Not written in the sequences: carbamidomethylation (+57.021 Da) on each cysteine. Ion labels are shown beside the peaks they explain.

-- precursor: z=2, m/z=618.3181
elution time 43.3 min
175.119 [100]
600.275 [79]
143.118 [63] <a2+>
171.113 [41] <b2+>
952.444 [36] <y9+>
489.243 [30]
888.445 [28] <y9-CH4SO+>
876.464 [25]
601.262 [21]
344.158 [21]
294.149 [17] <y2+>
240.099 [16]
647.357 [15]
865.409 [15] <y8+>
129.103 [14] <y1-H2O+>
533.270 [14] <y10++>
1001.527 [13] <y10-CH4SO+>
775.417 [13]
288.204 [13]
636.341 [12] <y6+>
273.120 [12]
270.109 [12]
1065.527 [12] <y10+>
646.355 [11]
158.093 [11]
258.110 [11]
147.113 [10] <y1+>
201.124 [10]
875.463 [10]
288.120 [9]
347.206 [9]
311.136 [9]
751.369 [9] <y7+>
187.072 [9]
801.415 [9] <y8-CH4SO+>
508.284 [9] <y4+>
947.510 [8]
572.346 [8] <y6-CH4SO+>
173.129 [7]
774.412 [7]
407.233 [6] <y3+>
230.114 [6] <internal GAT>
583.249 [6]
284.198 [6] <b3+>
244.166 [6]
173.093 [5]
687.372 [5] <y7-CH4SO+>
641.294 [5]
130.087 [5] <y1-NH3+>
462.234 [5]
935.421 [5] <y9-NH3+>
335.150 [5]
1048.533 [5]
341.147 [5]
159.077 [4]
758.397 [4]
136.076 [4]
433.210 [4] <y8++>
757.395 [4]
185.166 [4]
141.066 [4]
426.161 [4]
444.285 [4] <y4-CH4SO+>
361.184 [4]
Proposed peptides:
- AVISNDGATIM[Oxidation]K 99%
Elemental formula: C51H90N14O19S | Monoisotopic mass: 1234.6227 Da | Share of listed intensity explained: 39% | Bonds covered: 9 of 11 | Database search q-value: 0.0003 | Taxon: Bombyx mori | Neutral mass: 1234.622 Da | Residues whose order the peaks leave open: A1-V2, G7-A8
Likely interfering peptide: ADTATQLADTAR (2+), giving y1+ 175.119, b2+ 187.072, b3+ 288.120, y3+ 347.206, y4+ 462.234, y6+ 646.355, y7+ 774.412, y8+ 875.463

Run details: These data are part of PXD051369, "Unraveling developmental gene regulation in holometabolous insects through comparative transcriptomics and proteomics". The origin of the sample is Bombyx mori. Conditions of this sample: material: whole animal; time: pupa, day 3 post-pupation; stage: pupa. Proteins were cut into peptides with trypsin. Which instrument and fragmentation? Orbitrap Exploris 480 and HCD.